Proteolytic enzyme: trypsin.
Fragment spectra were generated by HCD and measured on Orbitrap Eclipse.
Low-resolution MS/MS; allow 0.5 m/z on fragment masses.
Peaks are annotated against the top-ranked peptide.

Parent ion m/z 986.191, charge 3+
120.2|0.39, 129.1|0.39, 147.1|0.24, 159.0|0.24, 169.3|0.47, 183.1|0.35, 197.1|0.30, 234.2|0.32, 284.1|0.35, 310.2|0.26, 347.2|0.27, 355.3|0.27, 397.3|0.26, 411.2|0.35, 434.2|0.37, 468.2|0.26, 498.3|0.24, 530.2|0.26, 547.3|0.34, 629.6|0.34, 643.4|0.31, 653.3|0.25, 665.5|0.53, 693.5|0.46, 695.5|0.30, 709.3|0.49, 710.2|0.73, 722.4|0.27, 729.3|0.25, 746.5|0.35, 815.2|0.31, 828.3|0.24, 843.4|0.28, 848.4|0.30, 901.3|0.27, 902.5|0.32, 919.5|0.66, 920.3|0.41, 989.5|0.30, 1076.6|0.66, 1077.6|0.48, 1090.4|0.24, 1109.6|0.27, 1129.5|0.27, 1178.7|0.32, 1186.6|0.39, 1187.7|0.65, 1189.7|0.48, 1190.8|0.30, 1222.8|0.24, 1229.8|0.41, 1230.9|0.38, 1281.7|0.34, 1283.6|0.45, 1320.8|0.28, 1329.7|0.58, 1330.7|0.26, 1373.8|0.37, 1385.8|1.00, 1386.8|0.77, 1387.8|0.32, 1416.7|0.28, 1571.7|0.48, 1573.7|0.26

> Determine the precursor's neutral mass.
With 1.00728 as the proton mass, (m/z − 1.00728) × 3 = 2955.551 Da.

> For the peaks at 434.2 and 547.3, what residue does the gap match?
Here the gap is 113.1, a match for leucine or isoleucine (L/I) with its residue mass of 113.1.

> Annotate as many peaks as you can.
1385.8 (y13); 1386.8 (y13 isotope); 1076.6 (y10); 919.5 (b8); 1329.7 (b12); 665.5 (b12++); 1189.7 (y11); 1571.7 (b14); 1077.6 (y10 isotope); 693.5 (y13++); 920.3 (b8 isotope); 129.1 (y1-H2O); 434.2 (y4); 547.3 (y5); 234.2 (y2); 902.5 (y8); 989.5 (y9); 1190.8 (y11 isotope); 1129.5 (b10); 347.2 (y3); 722.4 (b13++); 1330.7 (b12 isotope); 147.1 (y1)

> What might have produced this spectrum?
KLTDENMSPLEALEPVLSSQNILSISK, high, 99%

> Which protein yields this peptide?
NBAS subunit of NRZ tethering complex (NBAS, A2RRP1), residues 1802 to 1828.